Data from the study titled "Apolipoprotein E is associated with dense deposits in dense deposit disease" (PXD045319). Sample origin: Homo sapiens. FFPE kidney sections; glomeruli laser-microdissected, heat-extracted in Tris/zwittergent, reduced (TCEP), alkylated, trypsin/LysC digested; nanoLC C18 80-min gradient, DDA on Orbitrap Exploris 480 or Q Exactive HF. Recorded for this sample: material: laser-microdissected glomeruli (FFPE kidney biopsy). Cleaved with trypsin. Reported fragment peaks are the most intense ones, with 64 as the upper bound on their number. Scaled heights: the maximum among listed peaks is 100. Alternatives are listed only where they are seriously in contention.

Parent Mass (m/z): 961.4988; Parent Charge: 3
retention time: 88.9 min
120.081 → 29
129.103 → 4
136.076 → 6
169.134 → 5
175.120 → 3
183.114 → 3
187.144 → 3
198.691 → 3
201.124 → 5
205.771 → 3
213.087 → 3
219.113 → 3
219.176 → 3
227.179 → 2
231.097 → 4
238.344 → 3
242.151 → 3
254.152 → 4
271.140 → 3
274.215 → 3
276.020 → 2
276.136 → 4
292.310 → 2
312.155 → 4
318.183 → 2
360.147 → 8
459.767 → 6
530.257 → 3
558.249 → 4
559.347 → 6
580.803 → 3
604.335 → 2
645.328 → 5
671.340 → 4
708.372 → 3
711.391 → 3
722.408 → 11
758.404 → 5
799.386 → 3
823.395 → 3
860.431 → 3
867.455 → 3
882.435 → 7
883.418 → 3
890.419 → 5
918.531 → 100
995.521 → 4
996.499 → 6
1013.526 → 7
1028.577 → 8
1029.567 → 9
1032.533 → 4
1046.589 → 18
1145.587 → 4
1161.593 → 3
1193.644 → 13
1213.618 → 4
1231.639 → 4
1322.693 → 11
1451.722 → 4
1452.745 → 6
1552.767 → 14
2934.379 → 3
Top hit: LSENNIQTIFAVTEEFQPVYK(ac)ELK, strong
Formula: C132H204N30O42
Monoisotopic mass: 2881.4749 Da
Share of listed intensity explained: 75%
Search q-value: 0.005
Species: Homo sapiens
Observed mass: 2881.475 Da
Annotation:
120.081 → 29 [Imm-F]
129.103 → 4 [y1-H2O]
136.076 → 6 [Imm-Y]
169.134 → 5 [unassigned]
175.120 → 3 [unassigned]
183.114 → 3 [b2-H2O]
187.144 → 3 [unassigned]
198.691 → 3 [unassigned]
201.124 → 5 [b2]
205.771 → 3 [unassigned]
213.087 → 3 [TE-H2O internal]
219.113 → 3 [FA internal]
219.176 → 3 [unassigned]
227.179 → 2 [unassigned]
231.097 → 4 [TE internal]
238.344 → 3 [unassigned]
242.151 → 3 [IQ internal]
254.152 → 4 [unassigned]
271.140 → 3 [unassigned]
274.215 → 3 [unassigned]
276.020 → 2 [unassigned]
276.136 → 4 [FQ internal]
292.310 → 2 [unassigned]
312.155 → 4 [b3-H2O]
318.183 → 2 [FAV internal]
360.147 → 8 [unassigned]
459.767 → 6 [y7²⁺]
530.257 → 3 [a5]
558.249 → 4 [b5]
559.347 → 6 [y4]
580.803 → 3 [unassigned]
604.335 → 2 [unassigned]
645.328 → 5 [unassigned]
671.340 → 4 [b6]
708.372 → 3 [unassigned]
711.391 → 3 [unassigned]
722.408 → 11 [y5]
758.404 → 5 [unassigned]
799.386 → 3 [b7]
823.395 → 3 [unassigned]
860.431 → 3 [unassigned]
867.455 → 3 [unassigned]
882.435 → 7 [b8-H2O]
883.418 → 3 [b8-NH3]
890.419 → 5 [unassigned]
918.531 → 100 [y7]
995.521 → 4 [b9-H2O]
996.499 → 6 [b9-NH3]
1013.526 → 7 [b9]
1028.577 → 8 [y8-H2O]
1029.567 → 9 [y8-NH3]
1032.533 → 4 [unassigned]
1046.589 → 18 [y8]
1145.587 → 4 [unassigned]
1161.593 → 3 [unassigned]
1193.644 → 13 [y9]
1213.618 → 4 [b11-H2O]
1231.639 → 4 [b11]
1322.693 → 11 [y10]
1451.722 → 4 [y11]
1452.745 → 6 [unassigned]
1552.767 → 14 [y12]
2934.379 → 3 [unassigned]